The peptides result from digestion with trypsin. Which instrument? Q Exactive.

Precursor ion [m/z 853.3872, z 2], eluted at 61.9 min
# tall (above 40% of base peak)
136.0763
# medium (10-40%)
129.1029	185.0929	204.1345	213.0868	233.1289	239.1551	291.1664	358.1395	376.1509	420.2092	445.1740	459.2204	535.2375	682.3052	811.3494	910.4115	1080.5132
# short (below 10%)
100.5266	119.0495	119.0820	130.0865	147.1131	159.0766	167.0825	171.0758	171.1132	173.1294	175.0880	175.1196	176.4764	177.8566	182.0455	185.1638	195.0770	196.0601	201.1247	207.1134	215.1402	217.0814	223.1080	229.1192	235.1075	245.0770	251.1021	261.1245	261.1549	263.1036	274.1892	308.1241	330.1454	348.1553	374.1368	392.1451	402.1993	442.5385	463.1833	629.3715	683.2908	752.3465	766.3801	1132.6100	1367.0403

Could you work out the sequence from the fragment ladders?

For the precursor at m/z 853.3872 in charge state 2+, the neutral mass is 1704.760 Da.

y ions, from the C-terminus, starting at water plus a proton (19.018):
y1 147.1131: +128.0953 = K
y2 204.1345: +57.0214 = G
y3 291.1664: +87.0319 = S
y4 420.2092: +129.0428 = E
y5 535.2375: +115.0283 = D
y6 682.3052: +147.0677 = F
y7 811.3494: +129.0442 = E
y8 910.4115: +99.0621 = V
y10 1080.5132: +170.1017 = maybe A + V, or G + L/I; order not shown
Mass difference, last y ion to MH+: 625.25 = an unread stretch

Reading from the N-terminal end, the b series starts at a proton (1.007):
b2 213.0868: +212.0795 = maybe D + P; order not shown
b3 376.1509: +163.0641 = Y
b4 463.1833: +87.0324 = S

b 463.1833 plus y 1080.5132 differs from the neutral mass plus two protons by 163.08 = Y

Partial sequence: <212.0795>YSY<170.1017>VEFDESGK.

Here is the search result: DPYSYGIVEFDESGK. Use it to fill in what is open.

Gap 212.0795 -> DP (212.080)
Gap 170.1017 -> GI (170.106)
Whole peptide: calculated 1704.752 Da, measured 1704.760.

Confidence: 0.99
Fragment annotation:
  129.1029 y1-H2O
  130.0865 y1-NH3
  136.0763 immonium Y
  147.1131 y1
  171.1132 int GI
  185.0929 a2
  195.0770 b2-H2O
  201.1247 int VE-CO
  204.1345 y2
  213.0868 b2
  217.0814 int ES
  223.1080 int YS-CO
  229.1192 int VE
  233.1289 int PY-CO
  235.1075 int FD-CO
  245.0770 int DE
  251.1021 int YS
  261.1245 int PY
  263.1036 int FD
  291.1664 y3
  308.1241 int SYG
  348.1553 a3
  358.1395 b3-H2O
  374.1368 int EFD-H2O
  376.1509 b3
  392.1451 int EFD
  402.1993 y4-H2O
  420.2092 y4
  445.1740 b4-H2O
  463.1833 b4
  535.2375 y5
  682.3052 y6
  811.3494 y7
  910.4115 y8
  1080.5132 y10